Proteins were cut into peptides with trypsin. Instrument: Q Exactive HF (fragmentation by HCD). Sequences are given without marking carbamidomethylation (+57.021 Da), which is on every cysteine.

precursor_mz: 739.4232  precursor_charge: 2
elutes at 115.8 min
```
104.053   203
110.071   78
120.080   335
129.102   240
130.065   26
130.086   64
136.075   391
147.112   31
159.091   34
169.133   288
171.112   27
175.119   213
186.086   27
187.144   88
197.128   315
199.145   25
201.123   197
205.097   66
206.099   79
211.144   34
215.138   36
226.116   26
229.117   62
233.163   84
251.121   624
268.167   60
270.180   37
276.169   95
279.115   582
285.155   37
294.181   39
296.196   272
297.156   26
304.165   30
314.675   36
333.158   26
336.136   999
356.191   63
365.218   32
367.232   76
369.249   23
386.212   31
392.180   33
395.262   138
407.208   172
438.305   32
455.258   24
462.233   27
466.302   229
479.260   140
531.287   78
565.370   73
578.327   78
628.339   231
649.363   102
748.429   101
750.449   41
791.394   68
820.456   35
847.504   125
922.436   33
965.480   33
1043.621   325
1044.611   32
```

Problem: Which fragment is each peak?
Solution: y(1) +K 147.11, y(2) +F 294.18, y(3) +A 365.22, y(4) +N 479.26, y(5) +V 578.33, y(6) +A 649.36, y(7) +V 748.43, y(8) +V 847.50, y(10) +PV 1043.62, b(2) +MF 279.12, b(3) +G 336.14, y(1)-H2O 129.10, y(1)-NH3 130.09, y(2)-H2O 276.17, y(4)-NH3 462.23, a(2) 251.12, int(VP-CO) 169.13, int(VA) 171.11, int(NA) 186.09, int(VP) 197.13, int(VV) 199.15, int(FG) 205.10, int(VVA) 270.18, int(AVN) 285.16, int(VPV) 296.20, int(FGV) 304.17, int(NAF) 333.16, int(AVNA) 356.19, int(VVVA) 369.25, int(VPVV) 395.26, int(PVVVA) 466.30, int(PVVVAV) 565.37, imm. M 104.05, imm. F 120.08

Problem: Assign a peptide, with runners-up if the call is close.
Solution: MFGVPVVVAVNAFK
ID confidence: 0.90